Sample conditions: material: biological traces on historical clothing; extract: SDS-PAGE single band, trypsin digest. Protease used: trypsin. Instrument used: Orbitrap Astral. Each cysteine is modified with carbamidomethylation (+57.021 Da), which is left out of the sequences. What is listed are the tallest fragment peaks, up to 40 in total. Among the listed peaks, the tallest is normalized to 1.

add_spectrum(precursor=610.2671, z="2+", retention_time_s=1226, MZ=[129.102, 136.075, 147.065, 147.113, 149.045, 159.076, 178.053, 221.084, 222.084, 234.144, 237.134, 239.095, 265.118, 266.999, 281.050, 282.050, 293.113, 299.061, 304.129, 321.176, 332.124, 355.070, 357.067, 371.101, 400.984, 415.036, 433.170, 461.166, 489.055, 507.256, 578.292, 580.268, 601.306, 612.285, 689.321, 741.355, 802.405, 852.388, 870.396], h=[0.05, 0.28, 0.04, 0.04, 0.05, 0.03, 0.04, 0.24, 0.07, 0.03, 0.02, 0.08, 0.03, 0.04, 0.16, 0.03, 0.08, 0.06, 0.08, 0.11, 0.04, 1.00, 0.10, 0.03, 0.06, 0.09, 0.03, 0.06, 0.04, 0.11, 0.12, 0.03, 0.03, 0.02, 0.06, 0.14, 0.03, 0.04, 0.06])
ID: EGYEYAWSSK, confident
Precursor mass error: +0.3 ppm; Explained intensity: 31%; Bond coverage: 7 of 9; Precursor neutral mass: 1218.520 Da; Order not shown by the fragments: E1-Y3
Marked peaks: 129.102 y1-H2O | 136.075 immonium Y | 147.113 y1 | 159.076 a2 | 234.144 y2 | 321.176 y3 | 332.124 b3-H2O | 461.166 b4-H2O | 507.256 y4 | 578.292 y5 | 741.355 y6 | 852.388 y7-H2O | 870.396 y7